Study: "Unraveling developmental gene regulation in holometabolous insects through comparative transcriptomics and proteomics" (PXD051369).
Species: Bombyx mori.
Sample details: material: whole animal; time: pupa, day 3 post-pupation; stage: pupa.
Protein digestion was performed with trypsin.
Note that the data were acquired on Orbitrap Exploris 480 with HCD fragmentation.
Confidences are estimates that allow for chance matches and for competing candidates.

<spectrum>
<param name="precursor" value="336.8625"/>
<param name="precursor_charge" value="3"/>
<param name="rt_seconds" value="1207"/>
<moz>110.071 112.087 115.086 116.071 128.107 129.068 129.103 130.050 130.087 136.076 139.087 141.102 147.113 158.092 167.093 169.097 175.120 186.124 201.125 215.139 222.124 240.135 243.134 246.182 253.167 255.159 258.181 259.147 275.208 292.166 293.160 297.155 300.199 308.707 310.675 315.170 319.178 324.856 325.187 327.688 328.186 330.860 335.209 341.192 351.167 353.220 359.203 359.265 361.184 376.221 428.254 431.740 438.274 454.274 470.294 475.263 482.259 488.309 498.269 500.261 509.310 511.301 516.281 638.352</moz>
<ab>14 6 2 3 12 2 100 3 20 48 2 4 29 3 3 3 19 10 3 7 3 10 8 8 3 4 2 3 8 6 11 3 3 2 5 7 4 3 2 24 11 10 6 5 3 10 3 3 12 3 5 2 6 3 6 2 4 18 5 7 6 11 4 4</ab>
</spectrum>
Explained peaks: 147.113 (y1) | 275.208 (y2) | 438.274 (y3) | 509.310 (y4) | 255.159 (y4²⁺) | 638.352 (y5) | 376.221 (y6²⁺) | 431.740 (b7²⁺) | 129.103 (y1-H2O) | 130.087 (y1-NH3) | 258.181 (y2-NH3) | 310.675 (y5-H2O²⁺) | 240.135 (b2-H2O) | 353.220 (b3-H2O) | 482.259 (b4-H2O) | 330.860 (precursor-H2O³⁺) | 136.076 (imm Y)
Peptide: EKLEAYKK
Conf.: confident, 99%
Elemental formula: C46H77N11O14
Intensity explained: 48%
Observed mass: 1007.566 Da
Stretches of unproven order: E1-K2